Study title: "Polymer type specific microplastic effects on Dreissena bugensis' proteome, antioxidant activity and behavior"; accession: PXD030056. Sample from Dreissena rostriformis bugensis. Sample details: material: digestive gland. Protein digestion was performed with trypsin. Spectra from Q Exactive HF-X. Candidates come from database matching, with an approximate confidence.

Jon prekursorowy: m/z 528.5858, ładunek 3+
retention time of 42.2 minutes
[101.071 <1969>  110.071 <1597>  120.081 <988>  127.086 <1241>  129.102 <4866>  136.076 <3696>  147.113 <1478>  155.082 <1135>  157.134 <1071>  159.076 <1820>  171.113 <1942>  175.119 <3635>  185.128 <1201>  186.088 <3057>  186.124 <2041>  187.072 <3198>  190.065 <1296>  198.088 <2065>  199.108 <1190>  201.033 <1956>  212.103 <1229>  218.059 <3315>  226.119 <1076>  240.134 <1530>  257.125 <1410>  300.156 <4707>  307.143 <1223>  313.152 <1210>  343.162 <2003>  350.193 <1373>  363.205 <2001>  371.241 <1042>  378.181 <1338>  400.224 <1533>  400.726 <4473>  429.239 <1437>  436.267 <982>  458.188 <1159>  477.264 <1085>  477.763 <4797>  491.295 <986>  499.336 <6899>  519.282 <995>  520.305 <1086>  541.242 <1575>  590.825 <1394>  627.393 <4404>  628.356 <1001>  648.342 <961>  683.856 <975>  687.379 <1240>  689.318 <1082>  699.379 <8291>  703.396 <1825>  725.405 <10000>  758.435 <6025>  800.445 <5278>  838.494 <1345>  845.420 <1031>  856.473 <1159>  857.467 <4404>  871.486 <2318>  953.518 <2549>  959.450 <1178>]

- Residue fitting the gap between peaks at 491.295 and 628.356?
  The observed gap, 137.061, agrees with the residue mass of histidine (H), 137.059.

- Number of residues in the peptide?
  15 amino acid residues.

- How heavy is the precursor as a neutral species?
  Neutral mass = 3 × (m/z − 1.00728) = 1582.736 Da.

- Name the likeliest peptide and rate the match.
  GC[Carbamidomethyl]ADGGIDIPHSTKR (highly likely, 90%)

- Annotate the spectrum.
  y6 = 725.405, y1 = 175.119, b2 = 218.059, y8 = 953.518, internal DGGI = 343.162, y6^2 = 363.205, H immonium = 110.071, y11^2 = 590.825, y7 = 838.494, a2 = 190.065, y8^2 = 477.264, y5 = 628.356, y4 = 491.295, y13^2 = 683.856, y12^2 = 648.342